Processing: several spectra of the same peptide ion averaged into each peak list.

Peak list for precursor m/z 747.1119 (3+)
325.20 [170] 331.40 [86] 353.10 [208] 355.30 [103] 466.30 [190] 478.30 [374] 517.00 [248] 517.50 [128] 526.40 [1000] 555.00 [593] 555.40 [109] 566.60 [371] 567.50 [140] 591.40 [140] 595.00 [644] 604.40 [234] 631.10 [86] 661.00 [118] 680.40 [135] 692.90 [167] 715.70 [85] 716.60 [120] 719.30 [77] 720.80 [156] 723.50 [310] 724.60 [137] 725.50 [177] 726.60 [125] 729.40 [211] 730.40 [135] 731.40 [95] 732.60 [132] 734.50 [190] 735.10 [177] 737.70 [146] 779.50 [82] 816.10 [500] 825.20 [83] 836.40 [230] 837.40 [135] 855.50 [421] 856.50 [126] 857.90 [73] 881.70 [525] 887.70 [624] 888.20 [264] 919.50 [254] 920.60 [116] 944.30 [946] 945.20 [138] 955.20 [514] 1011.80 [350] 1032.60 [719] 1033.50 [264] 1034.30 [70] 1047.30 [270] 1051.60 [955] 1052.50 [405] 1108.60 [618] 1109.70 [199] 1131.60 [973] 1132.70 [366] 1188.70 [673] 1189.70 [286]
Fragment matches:
- a4, 325.20
- b4, 353.10
- b5, 466.30
- y4, 478.30
- b10^2, 517.00
- y9^2, 526.40
- y10^2, 555.00
- b11^2, 566.60
- y5, 591.40
- b12^2, 595.00
- y11^2, 604.40
- y12^2, 661.00
- b14^2, 692.90
- b7, 723.50
- b7 M+1, 724.60
- b15-18^2, 734.50
- b16-18^2, 816.10
- b16^2, 825.20
- y7, 855.50
- y7 M+1, 856.50
- b17^2, 881.70
- y16^2, 887.70
- b9, 919.50
- b9 M+1, 920.60
- y17^2, 944.30
- b18^2, 955.20
- b19^2, 1011.80
- b10, 1032.60
- b10 M+1, 1033.50
- b20^2, 1047.30
- y9, 1051.60
- y9 M+1, 1052.50
- y10, 1108.60
- y10 M+1, 1109.70
- b11, 1131.60
- b11 M+1, 1132.70
- b12, 1188.70
- b12 M+1, 1189.70
Proposed peptide: E[Glu->pyro-Glu]AGIITRPVLVGPVTYLFIAK
ID confidence: very strong, 99%
Mods: cyclisation to pyroglutamate on E1 | Explained intensity: 82% | Backbone bonds with an ion: 13 of 20 | Protein match: Probable 5-methyltetrahydropteroyltriglutamate--homocysteine methyltransferase (met26, Q9UT19) | Position in protein: 156-176 | Organism: Schizosaccharomyces pombe | Stretches of unproven order: E1-I4, T6-R7, P8-V9, P13-V14, T15-Y16

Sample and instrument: Organism(s): Schizosaccharomyces pombe. The data were collected using CID fragmentation. Low-resolution MS/MS; allow 0.5 m/z on fragment masses.